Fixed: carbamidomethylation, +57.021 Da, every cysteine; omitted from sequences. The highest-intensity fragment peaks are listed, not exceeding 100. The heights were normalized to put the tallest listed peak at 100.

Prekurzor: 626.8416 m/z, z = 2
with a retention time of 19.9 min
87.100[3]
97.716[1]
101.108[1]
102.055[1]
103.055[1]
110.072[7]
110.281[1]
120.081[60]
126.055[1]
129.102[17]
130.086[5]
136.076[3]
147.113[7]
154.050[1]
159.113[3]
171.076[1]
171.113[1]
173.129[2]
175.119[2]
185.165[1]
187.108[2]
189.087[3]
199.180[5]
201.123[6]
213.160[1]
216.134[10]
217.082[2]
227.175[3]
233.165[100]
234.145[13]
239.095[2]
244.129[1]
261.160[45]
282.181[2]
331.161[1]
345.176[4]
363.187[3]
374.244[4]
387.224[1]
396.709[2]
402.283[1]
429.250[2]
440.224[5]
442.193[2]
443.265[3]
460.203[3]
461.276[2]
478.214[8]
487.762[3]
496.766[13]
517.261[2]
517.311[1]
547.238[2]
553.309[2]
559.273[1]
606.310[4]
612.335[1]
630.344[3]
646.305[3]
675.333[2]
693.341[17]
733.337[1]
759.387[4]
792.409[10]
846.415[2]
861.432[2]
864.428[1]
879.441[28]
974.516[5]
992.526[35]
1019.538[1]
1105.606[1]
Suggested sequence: FILSVSKDESK
Chance of being right: 99%
Could also be: none in contention
Modifications: none
Theoretical neutral mass: 1251.6711 Da
Intensity explained: 89%
Backbone bonds with an ion: 10 of 10
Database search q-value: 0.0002
Neutral mass: 1251.669 Da
Residues the ladder does not order: none
Ion assignments: {"y1 +K": 147.113, "y2 +S": 234.145, "y3 +E": 363.187, "y4 +D": 478.214, "y5 +K": 606.310, "y6 +S": 693.341, "y7 +V": 792.409, "y7^2": 396.709, "y8 +S": 879.441, "y8^2": 440.224, "y9 +L": 992.526, "y9^2": 496.766, "y10 +I": 1105.606, "y10^2": 553.309, "b2 +FI": 261.160, "b3 +L": 374.244, "b4 +S": 461.276, "b9": 1019.538, "y1-H2O": 129.102, "y1-NH3": 130.086, "y2-H2O": 216.134, "y3-H2O": 345.176, "y4-H2O": 460.203, "y6-H2O": 675.333, "y8-H2O": 861.432, "y9-H2O": 974.516, "y9-H2O^2": 487.762, "b4-H2O": 443.265, "a2": 233.165, "int(SV-CO)": 159.113, "int(LS-CO)": 173.129, "int(SV)": 187.108, "int(ES-CO)": 189.087, "int(IL-CO)": 199.180, "int(LS)": 201.123, "int(ES)": 217.082, "int(IL)": 227.175, "int(KD)": 244.129, "int(SKD)": 331.161, "int(LSVS)": 387.224, "imm K": 101.108, "imm E": 102.055, "imm F": 120.081}

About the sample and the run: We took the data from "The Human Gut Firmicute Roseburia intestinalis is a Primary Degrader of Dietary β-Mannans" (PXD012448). The analysed material came from Roseburia intestinalis L1-82. Sample details: strain: L1-82; genome: PRJNA30005; medium: YCFA with 0.5% acetylated galactoglucomannan; time: mid-exponential phase. Digestion was done with trypsin. Acquired on Q Exactive with HCD.